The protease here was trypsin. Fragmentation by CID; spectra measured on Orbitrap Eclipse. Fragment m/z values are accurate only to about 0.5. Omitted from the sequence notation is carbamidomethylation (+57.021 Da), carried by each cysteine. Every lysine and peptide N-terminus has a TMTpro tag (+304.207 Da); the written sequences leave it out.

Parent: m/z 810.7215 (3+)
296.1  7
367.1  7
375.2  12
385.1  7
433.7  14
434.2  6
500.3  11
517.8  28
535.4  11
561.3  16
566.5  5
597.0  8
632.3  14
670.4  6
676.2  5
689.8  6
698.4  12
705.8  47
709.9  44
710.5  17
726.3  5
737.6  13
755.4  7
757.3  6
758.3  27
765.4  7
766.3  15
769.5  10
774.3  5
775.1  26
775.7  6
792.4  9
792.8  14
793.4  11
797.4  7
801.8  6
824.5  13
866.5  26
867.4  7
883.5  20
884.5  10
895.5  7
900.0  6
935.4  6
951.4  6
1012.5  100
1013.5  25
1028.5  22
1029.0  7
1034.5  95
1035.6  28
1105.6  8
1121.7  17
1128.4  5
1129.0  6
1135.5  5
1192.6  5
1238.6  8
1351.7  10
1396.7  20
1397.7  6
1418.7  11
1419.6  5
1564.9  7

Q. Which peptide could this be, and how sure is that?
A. TEYGQEPESAPAPHAADAER (confidence 99%)

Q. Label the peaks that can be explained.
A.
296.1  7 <?>
367.1  7 <?>
375.2  12 <y3>
385.1  7 <y7^2>
433.7  14 <y8^2>
434.2  6 <?>
500.3  11 <?>
517.8  28 <y10^2>
535.4  11 <b2>
561.3  16 <y5>
566.5  5 <?>
597.0  8 <y12^2>
632.3  14 <y6>
670.4  6 <a3>
676.2  5 <?>
689.8  6 <b10-H2O^2>
698.4  12 <b3>
705.8  47 <?>
709.9  44 <y14^2>
710.5  17 <?>
726.3  5 <?>
737.6  13 <?>
755.4  7 <b4>
757.3  6 <?>
758.3  27 <?>
765.4  7 <y15-H2O^2>
766.3  15 <?>
769.5  10 <y7>
774.3  5 <?>
775.1  26 <?>
775.7  6 <?>
792.4  9 <?>
792.8  14 <?>
793.4  11 <?>
797.4  7 <?>
801.8  6 <?>
824.5  13 <?>
866.5  26 <y8>
867.4  7 <y8 M+1>
883.5  20 <b5>
884.5  10 <b5 M+1>
895.5  7 <?>
900.0  6 <b14^2>
935.4  6 <b15^2>
951.4  6 <?>
1012.5  100 <b6>
1013.5  25 <b6 M+1>
1028.5  22 <b17^2>
1029.0  7 <?>
1034.5  95 <y10>
1035.6  28 <y10 M+1>
1105.6  8 <y11>
1121.7  17 <?>
1128.4  5 <b19^2>
1129.0  6 <?>
1135.5  5 <?>
1192.6  5 <y12>
1238.6  8 <b8>
1351.7  10 <?>
1396.7  20 <b10>
1397.7  6 <b10 M+1>
1418.7  11 <y14>
1419.6  5 <y14 M+1>
1564.9  7 <b12>

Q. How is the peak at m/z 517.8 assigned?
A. m/z 517.8 is assigned as y10^2, that is, the last 10 residues (PAPHAADAER), charge 2+.

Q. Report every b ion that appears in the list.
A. b2, b3, b4, b5, b6, b8, b10, b12, b14, b15, b17 and b19.

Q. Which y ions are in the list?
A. y3, y5, y6, y7, y8, y10, y11, y12 and y14.

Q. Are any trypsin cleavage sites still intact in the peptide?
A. Missed cleavages: none.